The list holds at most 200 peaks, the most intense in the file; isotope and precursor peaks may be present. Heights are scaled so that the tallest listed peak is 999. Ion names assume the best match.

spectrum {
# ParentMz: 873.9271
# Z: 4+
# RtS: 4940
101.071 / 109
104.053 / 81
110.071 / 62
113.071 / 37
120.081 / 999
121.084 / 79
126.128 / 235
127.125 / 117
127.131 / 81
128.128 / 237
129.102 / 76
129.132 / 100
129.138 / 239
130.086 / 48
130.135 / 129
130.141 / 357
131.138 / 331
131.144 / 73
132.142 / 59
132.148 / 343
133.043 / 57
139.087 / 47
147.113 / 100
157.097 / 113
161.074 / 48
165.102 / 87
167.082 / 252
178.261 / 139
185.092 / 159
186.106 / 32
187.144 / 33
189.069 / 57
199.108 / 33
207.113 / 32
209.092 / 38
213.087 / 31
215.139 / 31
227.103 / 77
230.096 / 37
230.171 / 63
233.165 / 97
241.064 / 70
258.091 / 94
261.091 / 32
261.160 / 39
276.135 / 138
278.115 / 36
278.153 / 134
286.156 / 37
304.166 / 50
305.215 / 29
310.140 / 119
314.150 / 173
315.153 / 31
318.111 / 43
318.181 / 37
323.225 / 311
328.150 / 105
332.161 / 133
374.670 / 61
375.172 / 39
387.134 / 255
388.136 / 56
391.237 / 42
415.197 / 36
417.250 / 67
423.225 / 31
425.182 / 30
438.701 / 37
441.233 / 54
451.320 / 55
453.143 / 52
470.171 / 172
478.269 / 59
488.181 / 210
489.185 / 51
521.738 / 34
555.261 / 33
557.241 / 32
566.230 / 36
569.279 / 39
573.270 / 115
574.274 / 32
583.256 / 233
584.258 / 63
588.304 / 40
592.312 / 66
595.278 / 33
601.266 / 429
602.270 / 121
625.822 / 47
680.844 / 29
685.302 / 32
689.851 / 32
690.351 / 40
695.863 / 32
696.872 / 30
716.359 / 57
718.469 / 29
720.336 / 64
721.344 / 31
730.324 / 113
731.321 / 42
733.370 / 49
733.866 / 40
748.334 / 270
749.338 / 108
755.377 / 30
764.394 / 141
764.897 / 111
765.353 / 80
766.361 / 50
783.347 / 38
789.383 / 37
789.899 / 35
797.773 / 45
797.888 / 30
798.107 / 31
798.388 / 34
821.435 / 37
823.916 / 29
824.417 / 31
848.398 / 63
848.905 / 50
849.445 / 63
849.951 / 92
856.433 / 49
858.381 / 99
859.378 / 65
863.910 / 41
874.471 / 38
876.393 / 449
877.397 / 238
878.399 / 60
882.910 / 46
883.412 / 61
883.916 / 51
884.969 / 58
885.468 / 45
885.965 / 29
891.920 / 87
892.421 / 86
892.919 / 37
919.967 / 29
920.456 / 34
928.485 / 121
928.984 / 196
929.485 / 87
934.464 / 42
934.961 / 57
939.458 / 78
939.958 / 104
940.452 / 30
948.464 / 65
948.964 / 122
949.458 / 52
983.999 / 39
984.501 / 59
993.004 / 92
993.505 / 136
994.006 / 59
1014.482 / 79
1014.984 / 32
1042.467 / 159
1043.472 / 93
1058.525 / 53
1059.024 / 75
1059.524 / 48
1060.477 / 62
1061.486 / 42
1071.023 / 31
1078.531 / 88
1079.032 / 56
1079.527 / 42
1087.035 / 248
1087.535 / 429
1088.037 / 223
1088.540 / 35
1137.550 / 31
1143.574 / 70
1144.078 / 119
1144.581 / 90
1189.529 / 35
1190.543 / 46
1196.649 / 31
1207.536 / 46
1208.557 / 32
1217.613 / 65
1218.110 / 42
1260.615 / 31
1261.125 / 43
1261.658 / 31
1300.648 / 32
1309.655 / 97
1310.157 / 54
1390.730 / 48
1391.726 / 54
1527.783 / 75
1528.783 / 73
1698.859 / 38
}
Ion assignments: y1 +K(tmtpro) (451.32), y9 (1390.73), y9++ (695.86), y10 +H (1527.78), y10++ (764.39), y12++ +GI (849.45), y13++ +A (884.97), y14++ +S (928.49), y15++ +E (993.00), y16++ +M (1058.53), y17++ +G (1087.04), y18++ +I (1143.57), b2 +C(cam)P (258.09), b3 +E (387.13), b4 +T (488.18), b5 +L (601.27), b6 +F (748.33), b7 +Q (876.39), b9 +PS (1060.48), b10 +F (1207.54), y14-NH3++ (919.97), y15-H2O++ (984.00), y21-NH3++ (1300.65), b4-H2O (470.17), b5-H2O (583.26), b6-H2O (730.32), b7-H2O (858.38), b9-H2O (1042.47), b10-H2O (1189.53), b22-H2O++ (1208.56), a2 (230.10), a5 (573.27), a6 (720.34), a7 (848.40), int. PS-CO (157.10), int. GM-CO (161.07), int. PS-H2O (167.08), int. PS (185.09), int. TL-CO (187.14), int. GM (189.07), int. PE-CO (199.11), int. PE-H2O (209.09), int. TL (215.14), int. PE (227.10), int. LF-CO (233.17), int. ME (261.09), int. LF (261.16), int. FQ (276.14), int. YN (278.12), int. PET-H2O (310.14), int. PSF-H2O (314.15), int. GME (318.11), int. FIG (318.18), int. PET (328.15), int. PSF (332.16), int. PETL (441.23), int. PETLF (588.30), int. PETLFQ (716.36), Q immonium (101.07), M immonium (104.05), H immonium (110.07), F immonium (120.08), C(cam) immonium (133.04), whole tag (305.22), reporter ion (126.13), reporter ion (127.13), reporter ion (127.13), reporter ion (128.13), reporter ion (129.13), reporter ion (129.14), reporter ion (130.14), reporter ion (130.14), reporter ion (131.14), reporter ion (131.14), reporter ion (132.14), reporter ion (132.15), F immonium isotope (121.08), int. PSF-H2O isotope (315.15), b3 isotope (388.14), b4 isotope (489.19), a5 isotope (574.27), b5-H2O isotope (584.26), b5 isotope (602.27), a6 isotope (721.34), b6-H2O isotope (731.32), b6 isotope (749.34), y10++ isotope (764.90), y12++ isotope (849.95), b7-H2O isotope (859.38), b7 isotope (877.40), b7 2nd isotope (878.40), y13++ isotope (885.47), y13++ 2nd isotope (885.97), y14++ isotope (928.98), y14++ 2nd isotope (929.49), y15-H2O++ isotope (984.50), y15++ isotope (993.51), y15++ 2nd isotope (994.01), b9-H2O isotope (1043.47), y16++ isotope (1059.02), y16++ 2nd isotope (1059.52), b9 isotope (1061.49), y17++ isotope (1087.54), y17++ 2nd isotope (1088.04), y17++ 3rd isotope (1088.54), y18++ isotope (1144.08), y18++ 2nd isotope (1144.58), y9 isotope (1391.73), y10 isotope (1528.78)
Putative peptide: C(cam)PETLFQPSFIGMESAGIHETTYNSIMK(tmtpro) - confident
Formula: C148[13C]7H239N35[15N]2O48S3
Precursor mass error: +1.6 ppm
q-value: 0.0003
Residues the ladder does not order: C1-P2, P8-S9, G17-I18, E20-M27

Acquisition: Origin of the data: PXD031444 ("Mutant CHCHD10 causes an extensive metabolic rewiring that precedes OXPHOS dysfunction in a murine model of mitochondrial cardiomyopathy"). The sample was taken from Mus musculus. The sample: material: heart. Proteins were proteolysed with trypsin. MS instrument: Orbitrap Fusion Lumos | fragmentation: HCD.